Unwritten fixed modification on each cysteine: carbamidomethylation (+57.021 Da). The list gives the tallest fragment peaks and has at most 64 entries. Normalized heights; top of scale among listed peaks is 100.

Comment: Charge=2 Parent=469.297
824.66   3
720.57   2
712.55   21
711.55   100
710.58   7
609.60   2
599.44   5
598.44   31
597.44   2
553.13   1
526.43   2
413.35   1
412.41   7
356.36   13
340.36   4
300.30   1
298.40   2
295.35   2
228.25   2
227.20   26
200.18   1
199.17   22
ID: IIIWNLR(+10.01)
Posterior probability: 0.99
Chemical formula: C39[13C]6H74N8[15N]4O9
Monoisotopic mass: 936.5784 Da
Share of listed intensity explained: 92%
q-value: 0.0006
Protein: MORC family CW-type zinc finger protein 3 (Morc3, F7BJB9)
Residues: 196-202
Taxon: Mus musculus
Measured neutral mass: 936.579 Da
Peaks accounted for:
199.17: a(2)
227.20: b(2)
298.40: y(2)
340.36: b(3)
356.36: y(5)^2
412.41: y(3)
413.35: y(3)+i
526.43: b(4)
598.44: y(4)
599.44: y(4)+i
711.55: y(5)
712.55: y(5)+i
824.66: y(6)

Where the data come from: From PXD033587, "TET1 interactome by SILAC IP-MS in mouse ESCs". The sample was prepared from Mus musculus. The study asks whether TET1 has catalytic activity-independent functions at bivalent genes in mouse embryonic stem cells by mapping its protein interactome. FLAG-tagged TET1 immunoprecipitates were compared with empty-vector immunoprecipitates by SILAC, in two label-swapped biological replicates. Sample conditions: material: embryonic stem cells; silac mix: empty vector IP (light) vs Tet1 FLAG IP (heavy). Proteins were subjected to digestion with trypsin. Instrument: LTQ Orbitrap Velos, CID. Fragment tolerance: 0.5 m/z.